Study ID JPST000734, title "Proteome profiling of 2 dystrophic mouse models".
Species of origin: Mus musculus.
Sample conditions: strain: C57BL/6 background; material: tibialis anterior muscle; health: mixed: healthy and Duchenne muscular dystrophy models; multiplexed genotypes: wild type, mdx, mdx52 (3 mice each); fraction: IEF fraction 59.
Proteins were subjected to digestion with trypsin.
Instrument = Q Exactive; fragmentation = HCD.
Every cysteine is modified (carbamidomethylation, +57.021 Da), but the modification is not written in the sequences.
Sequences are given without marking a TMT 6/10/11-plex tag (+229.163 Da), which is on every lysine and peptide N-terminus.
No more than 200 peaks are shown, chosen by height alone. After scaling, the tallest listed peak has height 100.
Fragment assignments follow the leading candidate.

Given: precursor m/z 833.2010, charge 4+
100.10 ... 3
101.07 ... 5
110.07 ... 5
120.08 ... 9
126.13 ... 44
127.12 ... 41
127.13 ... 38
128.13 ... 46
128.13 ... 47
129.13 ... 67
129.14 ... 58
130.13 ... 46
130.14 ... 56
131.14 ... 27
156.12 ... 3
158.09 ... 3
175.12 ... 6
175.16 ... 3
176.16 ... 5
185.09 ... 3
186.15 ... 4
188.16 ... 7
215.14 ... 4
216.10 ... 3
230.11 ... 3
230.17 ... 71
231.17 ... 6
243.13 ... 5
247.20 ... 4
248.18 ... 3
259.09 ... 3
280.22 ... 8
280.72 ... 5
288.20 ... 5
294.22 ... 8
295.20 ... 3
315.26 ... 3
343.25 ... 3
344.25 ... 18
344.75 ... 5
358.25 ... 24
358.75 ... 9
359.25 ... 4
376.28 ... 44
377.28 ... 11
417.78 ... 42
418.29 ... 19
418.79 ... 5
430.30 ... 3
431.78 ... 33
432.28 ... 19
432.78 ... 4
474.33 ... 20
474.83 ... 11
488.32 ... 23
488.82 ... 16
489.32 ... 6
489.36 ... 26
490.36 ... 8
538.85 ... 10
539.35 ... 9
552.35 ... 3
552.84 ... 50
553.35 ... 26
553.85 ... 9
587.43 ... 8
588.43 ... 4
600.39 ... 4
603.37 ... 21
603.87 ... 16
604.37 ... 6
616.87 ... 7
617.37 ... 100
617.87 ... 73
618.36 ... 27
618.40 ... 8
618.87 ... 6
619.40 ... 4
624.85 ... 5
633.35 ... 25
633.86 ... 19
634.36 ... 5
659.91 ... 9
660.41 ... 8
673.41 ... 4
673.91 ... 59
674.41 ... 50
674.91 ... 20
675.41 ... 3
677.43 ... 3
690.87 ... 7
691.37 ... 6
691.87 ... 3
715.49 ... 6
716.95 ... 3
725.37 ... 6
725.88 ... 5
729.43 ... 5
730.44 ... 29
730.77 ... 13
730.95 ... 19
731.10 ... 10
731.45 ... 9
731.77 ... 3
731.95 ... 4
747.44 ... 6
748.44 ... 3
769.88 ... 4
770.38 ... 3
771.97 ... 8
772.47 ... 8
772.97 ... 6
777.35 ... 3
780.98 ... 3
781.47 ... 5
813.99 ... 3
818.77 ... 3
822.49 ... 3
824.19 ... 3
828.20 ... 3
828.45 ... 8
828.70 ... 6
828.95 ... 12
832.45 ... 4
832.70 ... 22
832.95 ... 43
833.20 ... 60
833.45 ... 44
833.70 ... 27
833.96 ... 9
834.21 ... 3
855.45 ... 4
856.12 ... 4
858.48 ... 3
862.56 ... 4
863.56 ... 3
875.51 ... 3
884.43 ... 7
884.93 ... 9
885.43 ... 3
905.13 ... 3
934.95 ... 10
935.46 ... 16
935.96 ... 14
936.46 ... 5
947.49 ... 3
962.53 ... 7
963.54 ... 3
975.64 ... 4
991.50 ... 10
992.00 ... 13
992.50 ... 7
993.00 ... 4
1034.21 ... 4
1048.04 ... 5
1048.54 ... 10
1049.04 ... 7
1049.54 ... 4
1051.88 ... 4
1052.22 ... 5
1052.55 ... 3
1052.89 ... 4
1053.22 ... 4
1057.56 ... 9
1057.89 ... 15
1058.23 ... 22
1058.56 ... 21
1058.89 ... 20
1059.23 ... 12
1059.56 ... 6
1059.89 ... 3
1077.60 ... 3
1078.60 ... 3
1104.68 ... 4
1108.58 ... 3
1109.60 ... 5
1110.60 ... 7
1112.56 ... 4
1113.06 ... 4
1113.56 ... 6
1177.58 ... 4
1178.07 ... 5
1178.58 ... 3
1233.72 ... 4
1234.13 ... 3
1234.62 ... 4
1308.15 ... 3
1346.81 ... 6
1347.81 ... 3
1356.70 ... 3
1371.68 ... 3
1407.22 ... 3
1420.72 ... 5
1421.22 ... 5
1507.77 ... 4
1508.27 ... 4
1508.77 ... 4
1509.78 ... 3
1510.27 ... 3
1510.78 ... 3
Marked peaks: 376.28 = y1 +K, 489.36 = y2 +I, 618.40 = y3 +E, 747.44 = y4 +E, 875.51 = y5 +Q, 962.53 = y6 +S, 1109.60 = y7 +F, 633.35 = y8^2+ +R, 690.87 = y9^2+ +D, 1113.56 = y16^2+, 1308.15 = y19^2+ +FLE, 587.43 = b1 +K, 294.22 = b1^2+, 715.49 = b2 +Q, 358.25 = b2^2+, 862.56 = b3 +F, 431.78 = b3^2+, 975.64 = b4 +L, 488.32 = b4^2+, 1104.68 = b5 +E, 552.84 = b5^2+, 1233.72 = b6 +E, 617.37 = b6^2+, 1346.81 = b7 +L, 673.91 = b7^2+, 730.44 = b8^2+ +L, 780.98 = b9^2+ +T, 1356.70 = b18^2+, 600.39 = y3-18, 729.43 = y4-18, 858.48 = y5-17, 624.85 = y8-17^2+, 771.97 = b9-18^2+, 822.49 = b10-18^2+, 828.70 = prec-18^4+, 828.95 = prec-17^4+, 833.20 = prec^4+, 1110.60 = prec^3+, 215.14 = internal LT, 216.10 = internal SQ, 230.11 = internal TQ, 243.13 = internal LE, 259.09 = internal EE, 101.07 = Imm-Q, 120.08 = Imm-F, 230.17 = intact tag, 126.13 = tag reporter, 127.12 = tag reporter, 127.13 = tag reporter, 128.13 = tag reporter, 128.13 = tag reporter, 129.13 = tag reporter, 129.14 = tag reporter, 130.13 = tag reporter, 130.14 = tag reporter, 131.14 = tag reporter, 231.17 = intact tag isotope, 358.75 = b2^2+ isotope, 359.25 = b2^2+ 2nd isotope, 377.28 = y1 isotope, 432.28 = b3^2+ isotope, 432.78 = b3^2+ 2nd isotope, 488.82 = b4^2+ isotope, 489.32 = b4^2+ 2nd isotope, 490.36 = y2 isotope, 553.35 = b5^2+ isotope, 553.85 = b5^2+ 2nd isotope, 588.43 = b1 isotope, 617.87 = b6^2+ isotope, 619.40 = y3 isotope, 633.86 = y8^2+ isotope, 634.36 = y8^2+ 2nd isotope, 674.41 = b7^2+ isotope, 674.91 = b7^2+ 2nd isotope, 675.41 = b7^2+ 3rd isotope, 691.37 = y9^2+ isotope, 691.87 = y9^2+ 2nd isotope, 730.95 = b8^2+ isotope, 731.45 = b8^2+ 2nd isotope, 731.95 = b8^2+ 3rd isotope, 748.44 = y4 isotope, 772.47 = b9-18^2+ isotope, 772.97 = b9-18^2+ 2nd isotope, 833.45 = prec^4+ isotope, 833.70 = prec^4+ 2nd isotope, 833.96 = prec^4+ 3rd isotope, 863.56 = b3 isotope, 963.54 = y6 isotope, 1347.81 = b7 isotope
First choice: KQFLEELLTTQCDRFSQEEIK 0.90
Modifications: only the fixed ones; Molecular formula: C139[13C]12H244N33[15N]3O45S; Calculated monoisotopic mass: 3328.7946 Da; Error: -5.9 ppm; Backbone bonds with an ion: 18 of 20; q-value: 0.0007; Residues whose order the peaks leave open: T10-C12